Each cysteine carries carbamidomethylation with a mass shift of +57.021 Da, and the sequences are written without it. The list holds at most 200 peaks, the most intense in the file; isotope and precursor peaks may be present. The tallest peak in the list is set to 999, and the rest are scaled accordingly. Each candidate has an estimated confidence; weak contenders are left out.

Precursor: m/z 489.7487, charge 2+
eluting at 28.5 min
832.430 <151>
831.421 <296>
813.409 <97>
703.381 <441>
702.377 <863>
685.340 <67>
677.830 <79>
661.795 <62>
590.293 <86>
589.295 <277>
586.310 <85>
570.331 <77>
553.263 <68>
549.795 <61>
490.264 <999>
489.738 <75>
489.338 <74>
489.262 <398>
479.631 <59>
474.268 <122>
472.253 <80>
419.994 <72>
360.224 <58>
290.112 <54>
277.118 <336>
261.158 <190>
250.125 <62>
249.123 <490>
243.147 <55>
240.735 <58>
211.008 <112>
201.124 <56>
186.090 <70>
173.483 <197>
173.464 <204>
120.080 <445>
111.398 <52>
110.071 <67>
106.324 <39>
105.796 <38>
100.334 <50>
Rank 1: FELDNVNK
Est. probability: 99%
Chemical formula: C43H67N11O15
Cleavages seen: 6 of 7
Protein match: Serine--tRNA ligase, cytoplasmic (srs1, B6K7P5)
Protein's organism: Schizosaccharomyces japonicus
Precursor neutral mass: 977.483 Da
Assignments: {"261.158": "y2", "360.224": "y3", "474.268": "y4", "589.295": "y5", "702.377": "y6", "831.421": "y7", "277.118": "b2", "243.147": "y2-H2O", "813.409": "y7-H2O", "249.123": "a2", "120.080": "immonium F", "250.125": "a2 M+1", "590.293": "y5 M+1", "703.381": "y6 M+1", "832.430": "y7 M+1"}

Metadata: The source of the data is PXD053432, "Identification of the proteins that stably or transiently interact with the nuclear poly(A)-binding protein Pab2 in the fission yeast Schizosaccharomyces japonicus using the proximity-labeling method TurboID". Species: Schizosaccharomyces japonicus. Digestion: trypsin. Data were collected with HCD fragmentation on Orbitrap Fusion.